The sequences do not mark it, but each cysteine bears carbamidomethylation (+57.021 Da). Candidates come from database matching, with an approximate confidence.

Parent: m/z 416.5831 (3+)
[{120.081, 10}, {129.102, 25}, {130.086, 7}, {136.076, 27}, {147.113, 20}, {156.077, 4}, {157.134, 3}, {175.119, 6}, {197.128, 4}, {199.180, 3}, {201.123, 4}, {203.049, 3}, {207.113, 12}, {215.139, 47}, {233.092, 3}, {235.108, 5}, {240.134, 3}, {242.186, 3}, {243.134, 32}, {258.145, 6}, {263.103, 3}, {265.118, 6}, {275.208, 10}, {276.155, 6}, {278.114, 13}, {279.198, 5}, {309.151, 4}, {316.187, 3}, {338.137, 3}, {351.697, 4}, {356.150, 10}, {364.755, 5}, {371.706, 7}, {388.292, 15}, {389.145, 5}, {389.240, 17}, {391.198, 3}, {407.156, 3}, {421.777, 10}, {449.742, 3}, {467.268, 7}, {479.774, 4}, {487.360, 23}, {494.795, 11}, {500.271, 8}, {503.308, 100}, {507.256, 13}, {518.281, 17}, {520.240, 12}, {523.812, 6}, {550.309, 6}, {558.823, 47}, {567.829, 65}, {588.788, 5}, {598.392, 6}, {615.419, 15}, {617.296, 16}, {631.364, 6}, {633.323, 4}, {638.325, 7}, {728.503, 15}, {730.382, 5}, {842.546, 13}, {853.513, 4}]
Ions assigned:
y1 +K: 147.113
y2 +K: 275.208
y3 +L: 388.292
y4 +V: 487.360
y5 +Q: 615.419
y6 +L: 728.503
y6(2+): 364.755
y7 +N: 842.546
y7(2+): 421.777
y8(2+) +Y: 503.308
y9(2+) +E: 567.829
b2 +LE: 243.134
b4 +YN: 520.240
b5 +L: 633.323
y1-18: 129.102
y1-17: 130.086
y5-17: 598.392
y8-17(2+): 494.795
y9-18(2+): 558.823
a2: 215.139
internal-LK: 242.186
internal-YN: 278.114
internal-EYN-18: 389.145
internal-YNL: 391.198
internal-EYN: 407.156
immonium Y: 136.076
Peptide: LEYNLQVLKK 99%
Formula: C58H98N14O16 | Theoretical neutral mass: 1246.7285 Da | Bonds covered: 9 of 9 | Residues whose order the peaks leave open: none

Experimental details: The sample: run type: standard. MS2 fragmentation method: HCD. Origin: chemical peptide synthesis.